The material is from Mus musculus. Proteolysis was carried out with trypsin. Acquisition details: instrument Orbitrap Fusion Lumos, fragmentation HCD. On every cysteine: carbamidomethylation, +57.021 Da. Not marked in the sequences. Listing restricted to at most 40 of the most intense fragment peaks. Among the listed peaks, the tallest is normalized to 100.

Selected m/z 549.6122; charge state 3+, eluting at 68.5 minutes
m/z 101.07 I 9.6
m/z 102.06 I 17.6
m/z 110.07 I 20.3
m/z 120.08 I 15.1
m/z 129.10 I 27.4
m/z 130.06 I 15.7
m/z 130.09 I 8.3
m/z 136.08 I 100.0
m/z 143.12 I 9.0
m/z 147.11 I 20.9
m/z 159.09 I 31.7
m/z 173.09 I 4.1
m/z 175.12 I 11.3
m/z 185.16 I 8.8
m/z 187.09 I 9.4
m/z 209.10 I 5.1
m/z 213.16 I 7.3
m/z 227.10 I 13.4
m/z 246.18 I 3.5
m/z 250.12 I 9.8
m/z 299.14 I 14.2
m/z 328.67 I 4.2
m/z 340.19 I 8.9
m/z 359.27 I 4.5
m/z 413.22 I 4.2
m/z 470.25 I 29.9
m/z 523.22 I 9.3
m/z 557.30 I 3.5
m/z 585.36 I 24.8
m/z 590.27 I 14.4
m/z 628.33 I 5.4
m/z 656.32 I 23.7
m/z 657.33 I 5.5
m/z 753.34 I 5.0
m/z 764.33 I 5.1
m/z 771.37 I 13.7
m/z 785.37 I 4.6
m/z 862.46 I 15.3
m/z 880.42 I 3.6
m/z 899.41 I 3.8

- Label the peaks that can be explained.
  y1 (147.11), y2 (246.18), y3 (359.27), y5 (585.36), y8 (862.46), b4 (413.22), b5 (470.25), b6++ (328.67), b7 (785.37), b9 (899.41), y1-H2O (129.10), y1-NH3 (130.09), b10-NH3++ (523.22), int(IV-CO) (185.16), int(IV) (213.16), int(PE) (227.10), int(PEI) (340.19), immonium Q (101.07), immonium E (102.06), immonium Y (136.08), immonium W (159.09)

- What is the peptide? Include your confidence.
  RGQAGWEGGYPEIVK
Match confidence: confident, 99%
Runners-up: n/a

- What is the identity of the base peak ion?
  You are looking at immonium Y at m/z 136.08, which corresponds to the immonium ion of tyrosine.